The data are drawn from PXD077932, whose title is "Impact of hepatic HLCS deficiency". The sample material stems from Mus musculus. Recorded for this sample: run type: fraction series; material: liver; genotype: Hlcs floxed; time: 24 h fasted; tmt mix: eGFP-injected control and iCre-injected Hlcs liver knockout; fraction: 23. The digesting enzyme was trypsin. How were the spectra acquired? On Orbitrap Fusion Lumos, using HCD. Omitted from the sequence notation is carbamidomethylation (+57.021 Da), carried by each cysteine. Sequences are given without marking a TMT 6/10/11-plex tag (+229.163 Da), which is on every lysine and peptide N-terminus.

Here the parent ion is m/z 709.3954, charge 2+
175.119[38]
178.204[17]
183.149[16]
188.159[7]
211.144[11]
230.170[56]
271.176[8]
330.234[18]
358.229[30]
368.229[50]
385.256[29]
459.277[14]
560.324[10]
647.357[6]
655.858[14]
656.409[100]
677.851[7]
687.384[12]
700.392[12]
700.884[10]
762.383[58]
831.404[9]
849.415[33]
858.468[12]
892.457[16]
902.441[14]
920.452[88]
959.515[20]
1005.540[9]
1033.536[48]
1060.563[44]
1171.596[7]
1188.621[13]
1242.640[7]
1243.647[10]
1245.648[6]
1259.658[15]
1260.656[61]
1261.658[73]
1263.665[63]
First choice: QTTSDSAIPIR
Conf.: high
Mods: only the fixed ones
Chemical formula: C57[13C]4H105N16[15N]O21
Error: -0.9 ppm
Backbone bonds with an ion: 9 of 10
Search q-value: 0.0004
Observed mass: 1416.776 Da
Residues whose order the peaks leave open: P9-I10
Annotation:
175.119: y1
385.256: y3
656.409: y6
858.468: y8
959.515: y9
1060.563: y10
358.229: b1
459.277: b2
560.324: b3
647.357: b4
762.383: b5
849.415: b6
920.452: b7
1033.536: b8
271.176: y2-NH3
368.229: y3-NH3
831.404: b6-H2O
902.441: b7-H2O
330.234: a1
892.457: a7
1005.540: a8
700.392: prec-H2O++
700.884: prec-NH3++
183.149: IP-CO internal
211.144: IP internal
230.170: intact tag